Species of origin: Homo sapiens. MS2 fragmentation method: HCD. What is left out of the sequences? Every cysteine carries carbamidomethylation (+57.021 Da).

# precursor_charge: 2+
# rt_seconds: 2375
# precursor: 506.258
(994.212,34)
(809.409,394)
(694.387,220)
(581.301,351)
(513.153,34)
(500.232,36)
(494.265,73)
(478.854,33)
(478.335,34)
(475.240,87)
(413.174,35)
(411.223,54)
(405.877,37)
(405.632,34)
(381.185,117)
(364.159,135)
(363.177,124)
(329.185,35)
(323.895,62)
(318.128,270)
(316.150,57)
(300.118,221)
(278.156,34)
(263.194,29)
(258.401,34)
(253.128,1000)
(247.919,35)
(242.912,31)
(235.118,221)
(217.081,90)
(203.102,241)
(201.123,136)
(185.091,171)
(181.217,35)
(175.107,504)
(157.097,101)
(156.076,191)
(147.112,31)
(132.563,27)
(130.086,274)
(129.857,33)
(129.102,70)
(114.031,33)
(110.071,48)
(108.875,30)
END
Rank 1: TTDLSIQPH - almost certain, 99%
Elemental formula: C43H70N12O16
Monoisotopic mass: 1010.5033 Da
Cleavages seen: 7 of 8
Organism: Homo sapiens
Stretches of unproven order: none
Peak identities:
m/z 110.07: imm. H
m/z 156.08: y1
m/z 175.11: a2
m/z 185.09: b2-18
m/z 201.12: int. LS
m/z 203.10: b2
m/z 217.08: int. TD
m/z 235.12: y2-18
m/z 253.13: y2
m/z 300.12: b3-18
m/z 316.15: int. DLS
m/z 318.13: b3
m/z 363.18: y3-18
m/z 364.16: y3-17
m/z 381.19: y3
m/z 494.27: y4
m/z 500.23: b5-18
m/z 581.30: y5
m/z 694.39: y6
m/z 809.41: y7